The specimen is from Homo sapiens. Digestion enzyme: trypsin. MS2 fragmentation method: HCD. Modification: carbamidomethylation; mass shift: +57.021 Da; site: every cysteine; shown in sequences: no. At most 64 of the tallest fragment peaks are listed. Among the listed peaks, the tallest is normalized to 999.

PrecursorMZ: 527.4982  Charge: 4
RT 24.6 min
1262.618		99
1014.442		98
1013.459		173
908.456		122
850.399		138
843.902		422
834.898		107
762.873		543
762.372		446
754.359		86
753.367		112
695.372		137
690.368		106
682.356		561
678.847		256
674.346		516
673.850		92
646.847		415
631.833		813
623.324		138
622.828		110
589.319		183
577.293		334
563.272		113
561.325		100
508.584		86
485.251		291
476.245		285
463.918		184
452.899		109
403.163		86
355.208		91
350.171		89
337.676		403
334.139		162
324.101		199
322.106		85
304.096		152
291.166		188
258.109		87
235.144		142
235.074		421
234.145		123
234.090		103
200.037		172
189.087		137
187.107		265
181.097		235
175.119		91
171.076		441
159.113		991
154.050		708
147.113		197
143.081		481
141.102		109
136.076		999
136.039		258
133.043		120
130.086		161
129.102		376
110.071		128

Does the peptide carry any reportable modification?
Reportable modification: yes; oxidation on M2.

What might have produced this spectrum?
SM[+15.9949]SVYCTPTRPHPTGQGSK
Chance of being right: 0.99

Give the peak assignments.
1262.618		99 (unassigned)
1014.442		98 (unassigned)
1013.459		173 (unassigned)
908.456		122 (y9+)
850.399		138 (unassigned)
843.902		422 (y15++)
834.898		107 (y15-H2O++)
762.873		543 (y14++ M+1)
762.372		446 (y14++)
754.359		86 (unassigned)
753.367		112 (y14-H2O++)
695.372		137 (unassigned)
690.368		106 (unassigned)
682.356		561 (y13++)
678.847		256 (unassigned)
674.346		516 (y7+)
673.850		92 (y13-NH3++)
646.847		415 (unassigned)
631.833		813 (y12++)
623.324		138 (y12-NH3++)
622.828		110 (y12-H2O++)
589.319		183 (PTRPH internal)
577.293		334 (y6+)
563.272		113 (unassigned)
561.325		100 (unassigned)
508.584		86 (y14+++)
485.251		291 (unassigned)
476.245		285 (y5+)
463.918		184 (unassigned)
452.899		109 (unassigned)
403.163		86 (b4-H2O+)
355.208		91 (PTR internal)
350.171		89 (SVY internal)
337.676		403 (y7++)
334.139		162 (unassigned)
324.101		199 (YC internal)
322.106		85 (b3+)
304.096		152 (b3-H2O+)
291.166		188 (y3+)
258.109		87 (b3-CH4SO+)
235.144		142 (unassigned)
235.074		421 (b2+)
234.145		123 (y2+)
234.090		103 (unassigned)
200.037		172 (unassigned)
189.087		137 (unassigned)
187.107		265 (SV internal)
181.097		235 (unassigned)
175.119		91 (unassigned)
171.076		441 (b2-CH4SO+)
159.113		991 (SV-CO internal)
154.050		708 (unassigned)
147.113		197 (y1+)
143.081		481 (unassigned)
141.102		109 (unassigned)
136.076		999 (Y immonium)
136.039		258 (unassigned)
133.043		120 (C(cam) immonium)
130.086		161 (y1-NH3+)
129.102		376 (y1-H2O+)
110.071		128 (H immonium)

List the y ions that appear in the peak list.
y1, y2, y3, y5, y6, y7, y9, y12, y13, y14 and y15.

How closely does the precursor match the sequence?
m/z calculated: 527.4978. Resulting error: +0.7 ppm.

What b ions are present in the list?
b2 and b3.